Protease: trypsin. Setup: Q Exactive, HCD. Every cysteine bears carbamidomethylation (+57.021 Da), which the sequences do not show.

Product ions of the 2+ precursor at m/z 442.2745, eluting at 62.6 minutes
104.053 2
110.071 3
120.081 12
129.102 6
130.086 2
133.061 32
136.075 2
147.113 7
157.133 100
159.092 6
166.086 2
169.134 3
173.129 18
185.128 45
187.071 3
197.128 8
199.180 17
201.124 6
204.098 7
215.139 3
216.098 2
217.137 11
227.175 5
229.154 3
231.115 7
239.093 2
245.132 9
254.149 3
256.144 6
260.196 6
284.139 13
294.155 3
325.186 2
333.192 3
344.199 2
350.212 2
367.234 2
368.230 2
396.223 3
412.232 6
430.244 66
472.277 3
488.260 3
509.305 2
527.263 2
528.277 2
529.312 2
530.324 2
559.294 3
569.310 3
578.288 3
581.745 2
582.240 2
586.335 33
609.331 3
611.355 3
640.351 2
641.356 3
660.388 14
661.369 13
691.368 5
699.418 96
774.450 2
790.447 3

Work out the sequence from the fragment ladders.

Precursor record: m/z 442.2745 | charge 2+ | neutral mass 882.534 Da.

Series: y; read from: C-terminus; start: water plus a proton (19.018):
y1 147.113: +128.095 = K
y2 333.192: +186.079 = W
y3 430.244: +97.052 = P
y4 529.312: +99.068 = V
y5 586.335: +57.023 = G
y6 699.418: +113.083 = L/I
Interval from the last y ion to the full peptide (MH+): 184.12 = possibly A + L/I

What the steps support is (184.12 Da)LGVPWK; they leave the rest open. Any L could be I.

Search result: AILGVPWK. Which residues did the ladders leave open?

184.12 Da is AI, whose residues add up to 184.121.
Peptide mass: 882.533 Da (calculated).

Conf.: secure
Explained peaks: y1-H2O (129.102); y1-NH3 (130.086); y1 (147.113); a2 (157.133); imm W (159.092); int VP-CO (169.134); b2 (185.128); int VP (197.128); int IL-CO (199.180); int IL (227.175); int GVP (254.149); int PW-CO (256.144); int PW (284.139); y2 (333.192); y6++ (350.212); int LGVP (367.234); y3-H2O (412.232); y3 (430.244); y4 (529.312); y5-NH3 (569.310); y5 (586.335); y6 (699.418)